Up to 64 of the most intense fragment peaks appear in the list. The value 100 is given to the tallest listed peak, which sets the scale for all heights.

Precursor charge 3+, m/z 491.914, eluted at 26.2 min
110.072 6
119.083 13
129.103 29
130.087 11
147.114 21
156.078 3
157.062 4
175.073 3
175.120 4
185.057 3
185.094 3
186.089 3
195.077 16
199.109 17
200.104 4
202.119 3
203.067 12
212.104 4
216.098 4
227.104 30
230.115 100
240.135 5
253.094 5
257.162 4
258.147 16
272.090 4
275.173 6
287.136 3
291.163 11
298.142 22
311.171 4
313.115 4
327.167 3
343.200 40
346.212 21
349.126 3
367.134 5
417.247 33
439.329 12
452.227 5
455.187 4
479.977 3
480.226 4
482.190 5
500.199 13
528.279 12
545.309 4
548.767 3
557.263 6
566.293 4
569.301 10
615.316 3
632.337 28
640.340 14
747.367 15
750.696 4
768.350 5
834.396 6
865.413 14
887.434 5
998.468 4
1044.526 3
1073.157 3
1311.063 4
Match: TQIPEASDSQAAQK (near certain, 99%)
Modified residues: none | Molecular formula: C60H100N18O25 | Explained intensity: 74% | Cleavages seen: 11 of 13 | Source protein: Putative uncharacterized protein ZNF436-AS1 (ZNF436-AS1, Q8NC38) | Neutral mass: 1472.720 Da | Order taken from the database: T1-Q2, P4-E5
Fragment assignments:
  129.103 y1-18
  130.087 y1-17
  147.114 y1
  175.073 int. SD-28
  185.057 int. SD-18
  199.109 int. PE-28
  200.104 int. QA
  202.119 a2
  203.067 int. SD
  212.104 b2-18
  216.098 int. SQ
  227.104 int. PE
  230.115 b2
  257.162 y2-18
  258.147 y2-17
  275.173 y2
  287.136 int. SQA
  298.142 int. PEA
  343.200 b3
  346.212 y3
  417.247 y4
  500.199 int. PEASD
  528.279 y5-17
  545.309 y5
  557.263 y11-18(2+)
  569.301 b5
  615.316 y6-17
  632.337 y6
  640.340 b6
  747.367 y7
  834.396 y8
  887.434 y9-18

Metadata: Derived from Homo sapiens. The peptides result from digestion with trypsin. Fragmentation was carried out by HCD.